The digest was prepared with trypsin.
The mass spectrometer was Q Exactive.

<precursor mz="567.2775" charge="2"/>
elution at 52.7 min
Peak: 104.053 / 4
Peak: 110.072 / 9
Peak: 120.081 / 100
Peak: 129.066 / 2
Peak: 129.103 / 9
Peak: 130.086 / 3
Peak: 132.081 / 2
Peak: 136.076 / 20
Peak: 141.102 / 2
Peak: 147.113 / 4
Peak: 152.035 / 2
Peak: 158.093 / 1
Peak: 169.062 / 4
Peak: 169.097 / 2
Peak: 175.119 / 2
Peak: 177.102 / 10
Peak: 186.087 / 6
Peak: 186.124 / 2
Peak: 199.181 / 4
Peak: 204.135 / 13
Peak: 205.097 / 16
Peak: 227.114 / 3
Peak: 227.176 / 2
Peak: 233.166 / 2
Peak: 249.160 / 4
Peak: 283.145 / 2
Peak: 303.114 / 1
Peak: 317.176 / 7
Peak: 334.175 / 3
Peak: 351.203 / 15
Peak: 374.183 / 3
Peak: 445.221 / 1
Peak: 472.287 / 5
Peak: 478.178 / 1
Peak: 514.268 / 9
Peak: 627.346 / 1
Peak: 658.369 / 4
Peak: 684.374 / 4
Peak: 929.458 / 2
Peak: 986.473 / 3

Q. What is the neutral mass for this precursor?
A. The calculation (m/z − 1.00728) × 2 returns 1132.540 Da.

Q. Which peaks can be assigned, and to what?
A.
- 147.113: y1
- 204.135: y2
- 351.203: y3
- 514.268: y4
- 627.346: y5
- 684.374: y6
- 929.458: y9
- 986.473: y10
- 205.097: b2
- 129.103: y1-H2O
- 130.086: y1-NH3
- 186.124: y2-H2O
- 334.175: y3-NH3
- 177.102: a2
- 303.114: internal-GGGM
- 104.053: imm M
- 120.081: imm F
- 136.076: imm Y

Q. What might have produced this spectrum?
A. FGGGMGLYFGK (0.99)

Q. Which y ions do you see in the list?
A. y1, y2, y3, y4, y5, y6, y9 and y10.

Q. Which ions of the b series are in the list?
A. b2.

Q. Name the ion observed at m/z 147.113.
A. The signal at m/z 147.113 corresponds to y1, namely the last residue (K), charge 1+.